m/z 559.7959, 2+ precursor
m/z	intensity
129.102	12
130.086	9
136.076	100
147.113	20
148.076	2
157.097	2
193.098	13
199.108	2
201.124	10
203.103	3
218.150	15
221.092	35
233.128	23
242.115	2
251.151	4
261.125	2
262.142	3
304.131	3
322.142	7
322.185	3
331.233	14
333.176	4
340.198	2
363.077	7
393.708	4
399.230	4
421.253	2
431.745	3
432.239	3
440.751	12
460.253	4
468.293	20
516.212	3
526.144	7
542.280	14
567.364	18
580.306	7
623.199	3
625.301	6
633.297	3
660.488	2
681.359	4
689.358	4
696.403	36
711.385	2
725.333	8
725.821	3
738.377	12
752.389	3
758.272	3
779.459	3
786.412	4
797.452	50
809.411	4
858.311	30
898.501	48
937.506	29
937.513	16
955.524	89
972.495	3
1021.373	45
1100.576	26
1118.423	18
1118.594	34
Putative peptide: YGTTEVHLAK, probability 99%
Elemental formula: C50H79N13O16; Mass error: +0.4 ppm; Cleavages seen: 9 of 9; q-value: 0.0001; Protein: Sterol carrier protein 2 (LOC113497353, A0A7E5VWG5); Location: 163-172; Measured neutral mass: 1117.577 Da; Order not shown by the fragments: none
Annotated peaks: 129.102: y1-H2O+; 130.086: y1-NH3+; 136.076: Imm-Y; 147.113: y1+; 193.098: a2+; 201.124: y2-NH3+; 203.103: int. TT; 218.150: y2+; 221.092: b2+; 251.151: int. HL; 304.131: b3-H2O+; 322.142: b3+; 322.185: int. HLA; 331.233: y3+; 340.198: y6-NH3++; 399.230: y7++; 440.751: y8-H2O++; 468.293: y4+; 567.364: y5+; 696.403: y6+; 797.452: y7+; 898.501: y8+; 937.513: y9-H2O+; 955.524: y9+

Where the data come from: Species in the dataset: Spodoptera frugiperda and Trichoplusia ni. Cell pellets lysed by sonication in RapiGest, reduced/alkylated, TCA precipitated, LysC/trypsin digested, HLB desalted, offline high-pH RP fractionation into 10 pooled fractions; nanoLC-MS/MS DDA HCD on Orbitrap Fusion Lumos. The sample: strain: High Five; material: cells; extract: tryptic peptides, high pH reversed-phase prefractionated; method: MaxQuant Andromeda peak list, HCD FTMS. Enzyme used for proteolysis: trypsin. Fragment peaks have been charge-reduced to 1+ wherever their charge could be determined.